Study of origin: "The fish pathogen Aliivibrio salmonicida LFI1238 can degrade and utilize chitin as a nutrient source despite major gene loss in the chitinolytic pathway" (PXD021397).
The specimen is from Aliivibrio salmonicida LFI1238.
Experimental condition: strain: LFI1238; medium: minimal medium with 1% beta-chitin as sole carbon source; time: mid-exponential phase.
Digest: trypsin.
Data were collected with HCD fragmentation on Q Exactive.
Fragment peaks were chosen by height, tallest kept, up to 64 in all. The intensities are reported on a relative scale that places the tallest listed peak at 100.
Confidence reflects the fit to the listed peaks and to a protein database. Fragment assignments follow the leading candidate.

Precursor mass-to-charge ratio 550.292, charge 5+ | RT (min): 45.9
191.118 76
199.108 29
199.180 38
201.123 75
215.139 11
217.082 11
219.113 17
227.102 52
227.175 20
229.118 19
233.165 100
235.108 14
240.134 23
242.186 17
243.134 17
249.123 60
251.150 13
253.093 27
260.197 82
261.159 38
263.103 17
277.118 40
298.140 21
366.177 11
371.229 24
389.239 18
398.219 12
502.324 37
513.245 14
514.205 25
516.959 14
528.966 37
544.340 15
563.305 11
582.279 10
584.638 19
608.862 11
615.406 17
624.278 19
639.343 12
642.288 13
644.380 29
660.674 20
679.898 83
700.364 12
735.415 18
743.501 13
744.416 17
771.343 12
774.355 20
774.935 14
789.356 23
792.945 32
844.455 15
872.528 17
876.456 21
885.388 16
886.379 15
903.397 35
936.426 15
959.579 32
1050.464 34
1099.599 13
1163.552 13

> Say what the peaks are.
260.197	y(2) +LK
389.239	y(3) +E
502.324	y(4) +I
615.406	y(5) +I
743.501	y(6) +K
959.579	y(8) +TD
544.340	y(9)^2 +K
608.862	y(10)^2 +E
644.380	y(11)^2 +A
679.898	y(12)^2 +A
744.416	y(13)^2 +E
792.945	y(14)^2 +P
528.966	y(14)^3
261.159	b(2) +IF
1163.552	b(9)
582.279	b(9)^2
242.186	y(2)-H2O
371.229	y(3)-H2O
735.415	y(13)-H2O^2
233.165	a(2)
298.140	int. PEA
366.177	int. LHD
398.219	int. FLH
513.245	int. FLHD
514.205	int. HDFN

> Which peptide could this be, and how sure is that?
#1 IFEFLHDFNPEAAEKTDKIIELK	secure

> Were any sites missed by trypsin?
The enzyme failed to cut after K15 and K18, giving a count of 2.

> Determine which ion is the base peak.
That's a(2) at m/z 233.165, in other words the first 2 residues (IF), charge 1+, minus CO.

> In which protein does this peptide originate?
Plasmid stabilization system protein (VSAL_p840_53, B6ET24), residues 15 to 37.